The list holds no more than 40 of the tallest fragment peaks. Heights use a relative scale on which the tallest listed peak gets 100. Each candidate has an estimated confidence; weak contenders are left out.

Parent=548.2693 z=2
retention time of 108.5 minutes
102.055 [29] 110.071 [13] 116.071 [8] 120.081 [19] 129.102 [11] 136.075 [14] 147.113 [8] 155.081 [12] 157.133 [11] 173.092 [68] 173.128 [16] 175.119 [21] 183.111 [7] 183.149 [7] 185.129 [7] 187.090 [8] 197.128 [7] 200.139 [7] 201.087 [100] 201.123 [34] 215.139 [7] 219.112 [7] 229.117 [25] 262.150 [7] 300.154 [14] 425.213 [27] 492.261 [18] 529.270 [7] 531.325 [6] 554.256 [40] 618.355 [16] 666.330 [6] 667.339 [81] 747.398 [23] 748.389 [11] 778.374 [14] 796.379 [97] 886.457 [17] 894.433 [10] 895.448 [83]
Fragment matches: 175.119 = y1, 262.150 = y2, 425.213 = y3, 554.256 = y4, 667.339 = y5, 796.379 = y6, 895.448 = y7, 201.087 = b2, 300.154 = b3, 778.374 = y6-H2O, 173.092 = a2, 201.123 = int(EV-CO), 229.117 = int(EV), 102.055 = Imm-E, 136.075 = Imm-Y
Rank 1: AEVELEYSR
P(correct): 0.99
Chemical formula: C47H74N12O18
Precursor error: -0.3 ppm
Protein's organism: Homo sapiens
Neutral mass: 1094.524 Da

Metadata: The origin of the sample is Homo sapiens. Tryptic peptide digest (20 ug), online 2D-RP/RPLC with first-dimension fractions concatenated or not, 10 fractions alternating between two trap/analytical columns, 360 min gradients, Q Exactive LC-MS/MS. Conditions of this sample: fraction: 04. Proteins were cut into peptides with trypsin. MS/MS fragmentation: HCD.